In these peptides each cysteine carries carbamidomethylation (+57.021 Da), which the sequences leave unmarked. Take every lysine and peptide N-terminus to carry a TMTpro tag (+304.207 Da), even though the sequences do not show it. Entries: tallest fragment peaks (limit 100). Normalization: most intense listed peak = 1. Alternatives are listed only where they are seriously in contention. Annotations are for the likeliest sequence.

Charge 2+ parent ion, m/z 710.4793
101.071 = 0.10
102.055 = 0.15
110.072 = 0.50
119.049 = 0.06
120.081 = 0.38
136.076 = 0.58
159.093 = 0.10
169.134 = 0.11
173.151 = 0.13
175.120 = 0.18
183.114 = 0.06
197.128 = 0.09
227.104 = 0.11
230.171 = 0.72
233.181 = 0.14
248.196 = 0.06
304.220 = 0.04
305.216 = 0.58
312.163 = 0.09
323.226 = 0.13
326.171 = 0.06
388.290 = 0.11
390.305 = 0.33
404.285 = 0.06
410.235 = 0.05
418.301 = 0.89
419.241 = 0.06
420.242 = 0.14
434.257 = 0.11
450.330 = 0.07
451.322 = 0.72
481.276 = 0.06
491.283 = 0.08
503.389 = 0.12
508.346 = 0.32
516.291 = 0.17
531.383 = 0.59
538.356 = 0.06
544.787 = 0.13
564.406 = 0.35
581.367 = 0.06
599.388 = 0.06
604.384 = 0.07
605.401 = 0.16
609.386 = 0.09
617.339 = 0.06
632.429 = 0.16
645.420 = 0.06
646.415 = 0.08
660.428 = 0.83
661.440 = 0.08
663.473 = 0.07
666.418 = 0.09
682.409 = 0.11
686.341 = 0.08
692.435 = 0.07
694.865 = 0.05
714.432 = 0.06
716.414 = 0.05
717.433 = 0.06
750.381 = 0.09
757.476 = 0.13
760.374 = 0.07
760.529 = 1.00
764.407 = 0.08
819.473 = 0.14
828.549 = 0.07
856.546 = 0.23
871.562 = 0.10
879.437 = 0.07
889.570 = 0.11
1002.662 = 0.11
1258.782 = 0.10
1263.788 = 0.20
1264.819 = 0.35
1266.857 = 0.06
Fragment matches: 760.529 = y4 | 418.301 = b1 | 660.428 = b3 | 451.322 = y1 | 531.383 = b2 | 305.216 = whole tag | 564.406 = y2 | 390.305 = a1 | 856.546 = b5 | 632.429 = a3 | 102.055 = imm E | 757.476 = b4 | 503.389 = a2 | 227.104 = internal EP | 889.570 = y5 | 169.134 = internal PV-CO | 1002.662 = y6 | 871.562 = y5-H2O | 197.128 = internal PV | 828.549 = a5 | 663.473 = y3 | 326.171 = internal EPV
Potential peptides: {"LLEPVLK": "85%", "IIEPVIK": "5%", "ILEPVIK": "5%"}
I/L variants: identical fragment masses.
Modified residues: only the fixed ones
Chemical formula: C55[13C]14H120N10[15N]4O16
Matched intensity: 49%
Cleavages seen: 6 of 6
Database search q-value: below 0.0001
Precursor neutral mass: 1418.944 Da
Residues the ladder does not order: none

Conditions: This sample is of Mus musculus origin. The sample: material: medial prefrontal cortex. Protease: trypsin. Recorded on Orbitrap Fusion Lumos.